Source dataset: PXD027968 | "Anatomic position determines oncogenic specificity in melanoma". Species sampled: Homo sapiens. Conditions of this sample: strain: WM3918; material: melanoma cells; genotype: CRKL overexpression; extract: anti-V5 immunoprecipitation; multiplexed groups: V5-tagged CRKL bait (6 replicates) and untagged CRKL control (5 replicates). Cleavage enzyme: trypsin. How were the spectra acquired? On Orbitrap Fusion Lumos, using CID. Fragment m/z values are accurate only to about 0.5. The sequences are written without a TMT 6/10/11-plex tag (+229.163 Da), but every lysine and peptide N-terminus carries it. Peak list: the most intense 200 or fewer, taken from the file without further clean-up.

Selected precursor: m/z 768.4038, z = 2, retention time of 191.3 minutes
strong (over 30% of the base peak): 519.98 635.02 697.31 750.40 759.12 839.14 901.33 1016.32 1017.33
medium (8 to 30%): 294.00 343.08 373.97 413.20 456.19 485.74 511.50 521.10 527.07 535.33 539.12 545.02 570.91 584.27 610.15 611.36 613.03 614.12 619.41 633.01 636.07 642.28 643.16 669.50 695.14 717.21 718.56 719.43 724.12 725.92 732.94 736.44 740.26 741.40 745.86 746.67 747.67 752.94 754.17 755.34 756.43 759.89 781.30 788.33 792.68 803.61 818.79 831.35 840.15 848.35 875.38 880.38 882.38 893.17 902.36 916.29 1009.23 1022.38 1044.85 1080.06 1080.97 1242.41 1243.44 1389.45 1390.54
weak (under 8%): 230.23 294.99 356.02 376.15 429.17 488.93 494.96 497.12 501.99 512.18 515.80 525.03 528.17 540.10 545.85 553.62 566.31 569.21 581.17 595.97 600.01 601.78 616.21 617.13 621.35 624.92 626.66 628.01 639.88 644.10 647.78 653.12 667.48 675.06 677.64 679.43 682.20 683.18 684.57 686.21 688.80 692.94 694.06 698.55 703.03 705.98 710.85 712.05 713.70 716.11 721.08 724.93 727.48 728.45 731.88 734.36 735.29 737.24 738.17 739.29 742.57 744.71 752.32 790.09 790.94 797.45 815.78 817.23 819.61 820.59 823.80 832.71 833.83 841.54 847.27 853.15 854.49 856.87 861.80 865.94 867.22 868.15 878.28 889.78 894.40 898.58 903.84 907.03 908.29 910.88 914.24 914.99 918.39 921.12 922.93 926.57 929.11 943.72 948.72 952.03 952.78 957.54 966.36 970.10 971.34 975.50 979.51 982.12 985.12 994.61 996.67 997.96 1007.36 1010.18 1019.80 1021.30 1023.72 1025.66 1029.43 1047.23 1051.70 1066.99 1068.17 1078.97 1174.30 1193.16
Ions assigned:
  294.00 y(2)
  343.08 b(1)
  456.19 b(2)
  519.98 y(4)
  521.10 y(4) iso1
  527.07 b(3)
  528.17 b(3) iso1
  584.27 b(4)
  635.02 y(5)
  636.07 y(5) iso1
  697.31 b(5)
  754.17 b(6)
  759.12 parent-H2O++
  839.14 y(7)
  840.15 y(7) iso1
  901.33 b(7)
  902.36 b(7) iso1
  1009.23 y(9)
  1010.18 y(9) iso1
  1016.32 b(8)
  1017.33 b(8) iso1
  1080.06 y(10)
  1080.97 y(10) iso1
  1242.41 b(10)
  1243.44 b(10) iso1
  1389.45 b(11)
Candidate: ILAGLGFDPEM[Oxidation]Q, 99%
Modifications: oxidation on M11
Precursor error: +1.7 ppm
Intensity explained: 33%
Cleavages seen: 10 of 11
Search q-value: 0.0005
Protein match: ATP-binding cassette sub-family F member 1 (ABCF1, Q8NE71)
Protein's organism: Homo sapiens
Neutral mass: 1534.793 Da
Peptide ends: one end was not made by the enzyme
Residues whose order the peaks leave open: P9-E10